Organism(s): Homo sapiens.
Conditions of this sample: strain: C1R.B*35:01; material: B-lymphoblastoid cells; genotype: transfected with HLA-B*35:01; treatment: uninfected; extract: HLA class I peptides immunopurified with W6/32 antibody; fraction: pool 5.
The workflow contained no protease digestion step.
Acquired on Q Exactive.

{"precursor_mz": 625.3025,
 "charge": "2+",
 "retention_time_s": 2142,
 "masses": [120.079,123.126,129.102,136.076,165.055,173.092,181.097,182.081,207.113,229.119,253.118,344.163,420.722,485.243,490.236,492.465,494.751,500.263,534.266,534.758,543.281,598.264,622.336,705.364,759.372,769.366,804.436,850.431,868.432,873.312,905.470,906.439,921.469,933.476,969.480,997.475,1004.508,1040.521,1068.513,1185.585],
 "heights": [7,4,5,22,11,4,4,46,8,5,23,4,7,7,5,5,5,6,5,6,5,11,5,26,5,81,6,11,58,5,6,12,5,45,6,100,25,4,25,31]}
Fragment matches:
Imm-Y	136.08
b(2)-CH4SO	181.10
y(1)	182.08
VE internal	229.12
y(2)	253.12
b(3)	344.16
b(9)-H2O++	490.24
b(4)	500.26
b(10)++	534.76
b(7)-CH4SO	705.36
b(7)	769.37
b(8)-CH4SO	804.44
b(8)	868.43
b(9)-CH4SO	933.48
a(9)	969.48
b(9)	997.48
b(10)-CH4SO	1004.51
a(10)	1040.52
b(10)	1068.51
Best candidate: M[Oxidation]PVRGPDVEAY (99%)
Modifications: oxidation on M1
Calculated monoisotopic mass: 1248.5809 Da
Error: +7.7 ppm
Backbone bonds with an ion: 6 of 10
Neutral mass: 1248.590 Da
Residues the ladder does not order: M1-V3, G5-D7